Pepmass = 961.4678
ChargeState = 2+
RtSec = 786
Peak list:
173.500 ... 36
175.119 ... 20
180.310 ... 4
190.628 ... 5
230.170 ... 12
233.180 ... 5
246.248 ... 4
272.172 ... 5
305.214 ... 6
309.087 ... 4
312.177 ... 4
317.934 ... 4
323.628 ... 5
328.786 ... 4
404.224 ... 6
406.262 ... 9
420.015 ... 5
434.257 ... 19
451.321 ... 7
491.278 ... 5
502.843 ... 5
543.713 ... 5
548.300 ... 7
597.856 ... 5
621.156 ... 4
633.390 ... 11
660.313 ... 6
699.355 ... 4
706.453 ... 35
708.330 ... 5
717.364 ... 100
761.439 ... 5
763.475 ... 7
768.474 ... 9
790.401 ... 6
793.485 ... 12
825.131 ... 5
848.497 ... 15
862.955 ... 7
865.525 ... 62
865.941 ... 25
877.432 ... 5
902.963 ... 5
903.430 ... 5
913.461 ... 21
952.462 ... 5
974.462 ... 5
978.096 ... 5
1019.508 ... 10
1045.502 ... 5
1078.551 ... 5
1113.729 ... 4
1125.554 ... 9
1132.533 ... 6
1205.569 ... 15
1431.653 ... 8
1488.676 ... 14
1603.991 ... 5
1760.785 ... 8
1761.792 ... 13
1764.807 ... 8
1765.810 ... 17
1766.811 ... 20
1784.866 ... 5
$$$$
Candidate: (tmtpro)-EGGGGGASAAADGGAGAAASR
Confidence: 99%
Monoisotopic mass: 1920.9210 Da
Source protein: Kinase suppressor of ras 1 (Ksr1, A0A8I6AAT0)
Residues: 16-36
Observed mass: 1920.921 Da
Peak annotations: 175.119 [y1] | 305.214 [cleaved tag] | 404.224 [y4] | 406.262 [a1] | 434.257 [b1] | 491.278 [b2] | 548.300 [b3] | 699.355 [y9-18] | 717.364 [y9] | 790.401 [b7] | 877.432 [b8] | 903.430 [y11] | 952.462 [precursor-18^2] | 974.462 [y12] | 1019.508 [b10] | 1045.502 [y13] | 1132.533 [y14] | 1205.569 [b12] | 1431.653 [y19] | 1488.676 [y20]

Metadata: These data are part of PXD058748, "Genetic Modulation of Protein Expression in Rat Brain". The biological source of the sample is Rattus norvegicus. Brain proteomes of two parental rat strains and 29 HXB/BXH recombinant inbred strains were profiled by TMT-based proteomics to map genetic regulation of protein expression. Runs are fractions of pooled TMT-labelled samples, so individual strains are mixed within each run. Conditions of this sample: material: whole brain. Protease: trypsin. Precursors were fragmented using HCD; instrument: Orbitrap Fusion.